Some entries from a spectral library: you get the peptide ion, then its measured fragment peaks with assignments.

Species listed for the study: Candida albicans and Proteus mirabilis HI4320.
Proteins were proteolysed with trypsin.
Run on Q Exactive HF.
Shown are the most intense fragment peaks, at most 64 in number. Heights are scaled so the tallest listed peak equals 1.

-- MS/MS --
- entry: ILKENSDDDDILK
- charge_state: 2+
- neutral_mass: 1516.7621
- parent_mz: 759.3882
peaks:
	129.102/1.000 [y1-H2O]
	130.086/0.182 [y1-NH3]
	147.113/0.276 [y1]
	163.349/0.027
	175.119/0.077
	199.180/0.257 [a2]
	201.123/0.056
	204.134/0.048
	218.681/0.037
	227.175/0.073 [b2]
	240.135/0.043 [int(KE-H2O)]
	242.187/0.155 [y2-H2O]
	243.134/0.032
	258.145/0.032 [int(KE)]
	260.197/0.229 [y2]
	314.170/0.024
	315.167/0.044
	331.233/0.025
	346.089/0.037 [int(DDD)]
	355.166/0.030
	371.230/0.054 [int(LKE)]
	373.280/0.073 [y3]
	374.241/0.064
	429.239/0.042
	466.297/0.023 [b4-H2O]
	484.312/0.090 [b4]
	488.305/0.045 [y4]
	528.298/0.027
	530.331/0.046
	548.147/0.058
	603.336/0.042 [y5]
	661.233/0.033
	662.193/0.032
	696.348/0.040
	718.363/0.047 [y6]
	741.385/0.029
	742.390/0.042
	791.240/0.036
	804.306/0.028
	805.280/0.033
	833.394/0.037 [y7]
	915.446/0.028 [b8]
	919.324/0.079
	920.409/0.041 [y8]
	1032.407/0.073
	1034.452/0.102 [y9]
	1035.476/0.046
	1087.508/0.037
	1145.493/0.082 [b10]
	1163.495/0.065 [y10]
	1291.594/0.053 [y11]
P(correct): 99%

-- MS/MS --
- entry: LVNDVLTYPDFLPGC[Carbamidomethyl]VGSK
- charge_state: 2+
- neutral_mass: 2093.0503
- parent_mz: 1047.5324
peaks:
	120.081/0.093 [imm F]
	129.102/0.056 [y1-H2O]
	136.076/0.069 [imm Y]
	147.113/0.031 [y1]
	175.118/0.042
	183.150/0.031
	185.148/0.031
	185.164/0.183 [a2]
	187.108/0.051 [int(DV-CO)]
	201.123/0.035
	213.087/0.074 [int(PD)]
	213.160/0.172 [b2]
	214.119/0.034 [int(VN)]
	215.104/0.030 [int(DV)]
	215.139/0.046 [int(LT)]
	216.146/0.072
	224.102/0.040
	230.077/0.169 [int(ND)]
	233.165/0.037 [int(FL-CO)]
	239.212/0.037
	261.160/0.032 [int(FL)]
	277.154/0.037
	284.126/0.039
	291.165/0.092 [y3]
	296.199/0.028
	301.152/0.049
	315.111/0.119 [int(PGC[Carbamidomethyl])]
	323.171/0.081
	327.204/0.071 [b3]
	329.145/0.383 [int(VND)]
	360.154/0.082 [int(PDF)]
	360.196/0.050
	386.187/0.040
	390.234/0.093 [y4]
	397.211/0.040
	412.182/0.047
	414.179/0.087 [int(PGC[Carbamidomethyl]V)]
	414.237/0.031 [a4]
	425.206/0.056 [b4-NH3]
	442.229/0.328 [b4]
	445.245/0.043
	447.189/0.032
	450.097/0.030
	471.206/0.047
	473.238/0.070 [int(PDFL)]
	496.278/0.036
	513.305/0.085 [a5]
	525.266/0.069
	526.256/0.032
	541.299/0.056 [b5]
	550.265/0.067 [y5]
	558.231/0.031 [int(PGC[Carbamidomethyl]VGS)]
	607.291/0.045 [y6]
	608.312/0.032
	686.333/0.069 [y7-H2O]
	688.336/0.055
	704.339/1.000 [y7]
	817.422/0.072 [y8]
	964.489/0.054 [y9]
	1162.542/0.030
	1176.568/0.174 [y11]
	1340.605/0.031
	1553.770/0.030 [y14]
	1921.698/0.029
P(correct): 99%